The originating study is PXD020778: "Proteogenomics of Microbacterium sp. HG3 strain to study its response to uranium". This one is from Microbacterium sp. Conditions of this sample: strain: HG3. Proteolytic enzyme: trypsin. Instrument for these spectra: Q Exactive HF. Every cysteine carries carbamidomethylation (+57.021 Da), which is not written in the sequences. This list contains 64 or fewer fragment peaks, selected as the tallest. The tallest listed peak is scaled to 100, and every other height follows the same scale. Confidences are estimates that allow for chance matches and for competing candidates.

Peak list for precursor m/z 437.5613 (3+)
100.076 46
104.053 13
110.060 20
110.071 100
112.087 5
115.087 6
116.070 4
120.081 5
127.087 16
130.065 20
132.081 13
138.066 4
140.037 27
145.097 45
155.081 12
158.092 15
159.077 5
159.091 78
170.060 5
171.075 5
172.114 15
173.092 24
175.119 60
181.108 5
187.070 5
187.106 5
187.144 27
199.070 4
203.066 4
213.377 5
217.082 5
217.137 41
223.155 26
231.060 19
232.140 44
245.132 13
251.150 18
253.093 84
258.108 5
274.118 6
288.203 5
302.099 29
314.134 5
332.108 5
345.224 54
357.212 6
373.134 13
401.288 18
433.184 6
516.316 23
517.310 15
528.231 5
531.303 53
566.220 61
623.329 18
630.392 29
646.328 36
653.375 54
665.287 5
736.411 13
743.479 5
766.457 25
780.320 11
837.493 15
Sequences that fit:
- ATDDAALHDLLR (almost certain, 99%)
PTMs: none
Formula: C55H91N17O20
Theoretical neutral mass: 1309.6626 Da
Explained intensity: 33%
Backbone bonds with an ion: 8 of 11
Order not fixed by the main ion series: A1-T2, D3-A5
Explained peaks: 110.07 is imm. H | 175.12 is y1 | 653.38 is y5 | 145.10 is a2 | 302.10 is DDA internal | 766.46 is y6 | 173.09 is b2 | 516.32 is y4 | 401.29 is y3 | 837.49 is y7 | 158.09 is y1-NH3 | 373.13 is DDAA internal | 155.08 is b2-H2O | 112.09 is imm. R-NH3 | 258.11 is DAA internal | 288.20 is y2 | 332.11 is TDD internal